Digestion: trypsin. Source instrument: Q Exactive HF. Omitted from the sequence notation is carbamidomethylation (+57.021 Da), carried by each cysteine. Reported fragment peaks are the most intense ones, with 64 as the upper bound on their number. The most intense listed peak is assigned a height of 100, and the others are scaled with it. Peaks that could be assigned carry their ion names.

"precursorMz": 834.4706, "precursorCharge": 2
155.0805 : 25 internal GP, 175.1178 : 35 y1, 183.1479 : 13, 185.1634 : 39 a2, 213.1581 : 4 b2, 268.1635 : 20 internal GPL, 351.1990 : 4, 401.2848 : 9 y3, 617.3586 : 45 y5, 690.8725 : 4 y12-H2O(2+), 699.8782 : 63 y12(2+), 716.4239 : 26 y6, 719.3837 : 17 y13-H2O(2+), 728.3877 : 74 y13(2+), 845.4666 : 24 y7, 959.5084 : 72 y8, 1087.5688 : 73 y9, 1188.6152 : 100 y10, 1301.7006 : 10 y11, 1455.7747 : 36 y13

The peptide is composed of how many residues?
15 residues in total.

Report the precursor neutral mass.
Taking the proton mass 1.00728 off the m/z and then multiplying by 2 gives 1666.927 Da.

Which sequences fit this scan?
LVGPLTQNEVSELIR
ID confidence: 99%

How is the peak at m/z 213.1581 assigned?
m/z 213.1581 is identified as b2, representing the first 2 residues (LV), charge 1+.

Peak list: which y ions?
y1, y3, y5, y6, y7, y8, y9, y10, y11, y12 and y13.

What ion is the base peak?
m/z 1188.6152 is y10: the last 10 residues (TQNEVSELIR), charge 1+.